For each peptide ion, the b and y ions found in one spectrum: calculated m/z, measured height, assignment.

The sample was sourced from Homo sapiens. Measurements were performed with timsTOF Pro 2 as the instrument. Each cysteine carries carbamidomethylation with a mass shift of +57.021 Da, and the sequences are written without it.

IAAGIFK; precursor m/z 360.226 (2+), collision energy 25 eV
- 294.181/355 = y2
- 313.187/242 = b4
- 407.265/270 = y3
- 464.287/444 = y4
- 535.324/669 = y5
- 606.361/1000 = y6

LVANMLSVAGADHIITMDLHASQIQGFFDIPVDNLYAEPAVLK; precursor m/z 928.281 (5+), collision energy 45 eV
- 398.240/416 = b4
- 527.355/408 = y5
- 642.364/512 = b6
- 656.398/392 = y6
- 714.890/824 = y13^2
- 727.435/1000 = y7
- 729.396/72 = b7
- 890.498/624 = y8
- 899.502/544 = b9
- 1003.582/776 = y9
- 1068.554/80 = y19^2
- 1117.625/184 = y10
- 1232.642/416 = y22^2
- 1232.652/584 = y11
- 1251.646/504 = b24^2
- 1279.646/928 = b13
- 1344.186/624 = b26^2
- 1417.720/880 = b27^2
- 1428.773/224 = y13

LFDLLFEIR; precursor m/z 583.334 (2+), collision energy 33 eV
- 288.203/539 = y2
- 376.187/279 = b3
- 417.246/229 = y3
- 489.271/411 = b4
- 564.314/492 = y4
- 602.355/298 = b5
- 677.398/887 = y5
- 790.482/248 = y6
- 905.509/1000 = y7
- 1052.578/332 = y8

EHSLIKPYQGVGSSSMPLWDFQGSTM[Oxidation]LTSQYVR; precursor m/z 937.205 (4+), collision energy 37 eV
- 437.251/414 = y3
- 467.225/278 = b4
- 548.793/53 = b9^2
- 580.309/320 = b5
- 626.838/615 = b11^2
- 629.808/379 = y11^2
- 652.341/213 = y5
- 693.838/468 = y12^2
- 708.404/343 = b6
- 742.381/284 = b14^2
- 753.389/450 = y6
- 785.897/231 = b15^2
- 824.885/527 = y14^2
- 851.417/1000 = b16^2
- 866.473/308 = y7
- 956.485/379 = b18^2
- 968.520/385 = b8
- 1013.508/325 = y8
- 1022.993/331 = y17^2
- 1049.525/562 = b19^2
- 1107.038/539 = b20^2
- 1114.556/379 = y9
- 1244.602/112 = b22^2
- 1258.610/53 = y11
- 1386.668/231 = y12

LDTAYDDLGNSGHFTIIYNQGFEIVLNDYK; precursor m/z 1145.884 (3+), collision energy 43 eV
- 310.176/827 = y2
- 425.203/760 = y3
- 539.246/654 = y4
- 564.266/586 = b5
- 652.330/942 = y5
- 663.340/702 = y11^2
- 679.293/442 = b6
- 680.294/490 = b13^2
- 720.362/875 = y12^2
- 751.398/731 = y6
- 794.320/846 = b7
- 801.894/865 = y13^2
- 804.352/1000 = b15^2
- 858.436/750 = y14^2
- 860.894/586 = b16^2
- 864.483/779 = y7
- 907.404/567 = b8
- 914.978/914 = y15^2
- 917.436/933 = b17^2
- 993.525/519 = y8
- 998.968/798 = b18^2
- 1055.990/798 = b19^2
- 1078.469/539 = b10
- 1120.019/606 = b20^2
- 1136.076/596 = y19^2
- 1140.594/683 = y9
- 1148.529/683 = b21^2
- 1165.501/529 = b11
- 1179.592/836 = y20^2
- 1197.615/308 = y10
- 1286.585/558 = b23^2
- 1321.666/817 = y23^2
- 1325.674/414 = y11
- 1343.127/461 = b24^2
- 1392.661/442 = b25^2
- 1439.717/404 = y12
- 1449.203/596 = b26^2
- 1518.225/856 = y26^2
- 1607.697/394 = b15
- 1661.781/87 = y29^2

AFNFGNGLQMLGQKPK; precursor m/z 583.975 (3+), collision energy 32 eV
- 244.166/208 = y2
- 333.156/649 = b3
- 372.261/375 = y3
- 465.266/290 = y8^2
- 500.319/311 = y4
- 537.246/208 = b5
- 550.318/638 = y10^2
- 557.341/1000 = y5
- 607.340/260 = y11^2
- 635.850/522 = y12^2
- 670.425/882 = y6
- 708.310/541 = b7
- 709.385/480 = y13^2
- 766.406/532 = y14^2
- 801.465/755 = y7
- 821.394/375 = b8
- 929.524/139 = y8
- 949.453/221 = b9
- 1042.608/260 = y9
- 1099.629/323 = y10
- 1213.672/151 = y11
- 1270.694/278 = y12

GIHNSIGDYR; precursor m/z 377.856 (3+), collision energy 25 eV
- 338.182/1000 = y2
- 422.215/800 = b4
- 453.209/383 = y3
- 479.225/558 = b9^2
- 509.247/408 = b5
- 510.231/733 = y4
- 623.315/367 = y5
- 824.390/75 = y7

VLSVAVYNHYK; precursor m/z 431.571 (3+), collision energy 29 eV
- 310.176/1000 = y2
- 447.235/959 = y3
- 447.727/623 = y7^2
- 470.297/492 = b5
- 561.278/524 = y4
- 724.341/894 = y5
- 823.410/787 = y6
- 894.447/877 = y7
- 1080.547/697 = y9

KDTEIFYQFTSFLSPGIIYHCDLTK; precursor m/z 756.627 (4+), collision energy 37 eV
- 248.160/773 = y2
- 387.184/768 = y6^2
- 449.221/453 = b7^2
- 474.219/227 = b4
- 513.251/506 = b8^2
- 586.785/384 = b9^2
- 587.304/186 = b5
- 610.311/546 = y10^2
- 636.302/512 = y5
- 637.309/465 = b10^2
- 658.837/424 = y11^2
- 702.353/582 = y12^2
- 734.372/1000 = b6
- 758.895/878 = y13^2
- 773.361/395 = y6
- 832.429/320 = y14^2
- 875.945/640 = y15^2
- 897.435/483 = b7
- 926.469/791 = y16^2
- 936.424/279 = y7
- 1000.003/407 = y17^2
- 1025.494/628 = b8
- 1049.508/494 = y8
- 1064.033/436 = y18^2
- 1172.562/314 = b9
- 1194.599/64 = b20^2
- 1219.614/378 = y10
- 1316.667/297 = y11
- 1403.699/360 = y12

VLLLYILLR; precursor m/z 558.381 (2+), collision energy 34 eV
- 213.160/533 = b2
- 288.203/609 = y2
- 326.244/253 = b3
- 401.287/258 = y3
- 439.328/276 = b4
- 514.371/560 = y4
- 677.434/1000 = y5
- 790.519/920 = y6
- 903.603/898 = y7
- 1016.687/209 = y8

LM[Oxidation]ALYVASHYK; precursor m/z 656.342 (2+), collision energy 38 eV
- 332.164/1000 = b3
- 445.248/701 = b4
- 534.267/259 = y4
- 605.304/245 = y5
- 704.373/633 = y6
- 867.436/483 = y7
- 980.520/313 = y8
- 1051.557/435 = y9

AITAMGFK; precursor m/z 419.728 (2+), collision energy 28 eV
- 294.181/657 = y2
- 351.203/707 = y3
- 482.243/696 = y4
- 553.280/630 = y5
- 654.328/1000 = y6
- 767.412/470 = y7